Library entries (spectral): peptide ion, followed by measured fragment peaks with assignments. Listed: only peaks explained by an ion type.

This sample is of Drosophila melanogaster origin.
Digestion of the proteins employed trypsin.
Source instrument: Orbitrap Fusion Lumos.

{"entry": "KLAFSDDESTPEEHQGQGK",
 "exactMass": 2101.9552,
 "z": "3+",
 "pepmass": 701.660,
 "mz_values": [204.133, 695.988, 783.360, 822.335, 895.871, 912.415, 931.393, 975.427, 987.935, 993.439, 1009.464, 1094.491, 1861.778],
 "intensity_values": [39, 165, 70, 103, 73, 81, 92, 146, 117, 92, 999, 179, 429],
 "label": ["y2", "precursor-NH3+++", "y7", "y15++", "y16++", "y8", "y17++", "b9-H2O", "y18++", "b9", "y9", "b10", "y17"]}
ID confidence: very strong, 99%